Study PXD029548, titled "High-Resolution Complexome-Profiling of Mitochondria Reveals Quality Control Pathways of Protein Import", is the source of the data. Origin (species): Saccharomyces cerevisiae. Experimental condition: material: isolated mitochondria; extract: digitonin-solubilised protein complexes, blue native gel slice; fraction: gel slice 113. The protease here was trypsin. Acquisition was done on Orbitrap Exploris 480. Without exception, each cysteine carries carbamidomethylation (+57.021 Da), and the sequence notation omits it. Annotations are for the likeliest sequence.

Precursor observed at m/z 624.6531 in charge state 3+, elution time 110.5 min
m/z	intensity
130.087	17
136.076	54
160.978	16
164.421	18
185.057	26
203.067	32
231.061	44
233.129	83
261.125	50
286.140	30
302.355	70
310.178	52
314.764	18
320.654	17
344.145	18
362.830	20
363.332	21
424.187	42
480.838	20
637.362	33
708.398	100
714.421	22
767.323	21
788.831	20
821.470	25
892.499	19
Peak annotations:
708.40: y6
233.13: internal PY-CO
136.08: immonium Y
310.18: y2
261.13: internal PY
231.06: b2
424.19: internal PYY
637.36: y5
203.07: a2
286.14: internal ADV
821.47: y7
767.32: b6
892.50: y8
344.15: b3
130.09: y1-NH3
Rank 1: DDLPYYVNALADVLYK [almost certain]
Modified residues: none; Precursor error: +1.2 ppm; Matched intensity: 70%; Cleavages seen: 8 of 15; From protein: Cytochrome b-c1 complex subunit 2, mitochondrial (QCR2, P07257); Organism: Saccharomyces cerevisiae; Observed mass: 1870.937 Da; Order not shown by the fragments: P4-Y6, V7-N8, D12-L14, Y15-K16